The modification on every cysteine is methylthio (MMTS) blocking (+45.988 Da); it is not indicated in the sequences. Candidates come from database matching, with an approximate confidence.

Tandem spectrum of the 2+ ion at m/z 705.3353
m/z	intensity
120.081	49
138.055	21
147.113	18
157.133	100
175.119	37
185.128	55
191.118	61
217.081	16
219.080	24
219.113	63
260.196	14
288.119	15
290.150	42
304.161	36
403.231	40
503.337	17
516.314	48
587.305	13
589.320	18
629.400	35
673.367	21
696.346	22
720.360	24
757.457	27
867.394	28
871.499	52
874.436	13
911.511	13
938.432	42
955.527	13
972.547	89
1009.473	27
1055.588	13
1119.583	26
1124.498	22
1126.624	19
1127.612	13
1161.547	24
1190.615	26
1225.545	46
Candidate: AITDAAM[Oxidation]MAEELK
P(correct): 95%
Next best: AITDAAMM[Oxidation]AEELK (5%)
The fragments leave the site open.
Elemental formula: C58H100N14O22S2
Mass error: -1.2 ppm
Explained intensity: 35%
Backbone bonds with an ion: 9 of 12
Observed mass: 1408.656 Da
Residues whose order the peaks leave open: A1-I2, A9-E11
Fragment assignments for the first candidate: 147.113 y1; 157.133 a2; 185.128 b2; 260.196 y2; 288.119 int TDA; 589.320 y5; 720.360 y6; 867.394 y7; 874.436 y8-CH4SO; 938.432 y8; 1009.473 y9; 1124.498 y10; 1161.547 y11-CH4SO; 1225.545 y11
Further peaks fit a co-eluting peptide: AFAM[Oxidation]TNQILVER/2 at m/z 704.87, with 175.119 y1; 219.113 b2; 290.150 b3; 304.161 y2; 403.231 y3; 516.314 y4; 629.400 y5; 757.457 y6; 871.499 y7; 972.547 y8; 1119.583 y9; 1190.615 y10

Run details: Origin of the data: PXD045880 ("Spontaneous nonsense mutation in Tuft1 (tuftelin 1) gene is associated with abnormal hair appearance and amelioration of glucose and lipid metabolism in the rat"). Sample species: Rattus norvegicus. Sample details: strain: BXH6 recombinant inbred; material: liver; genotype: Tuft1 nonsense mutant. Peptides were generated by digestion with trypsin. Instrument: Orbitrap Exploris 480, HCD.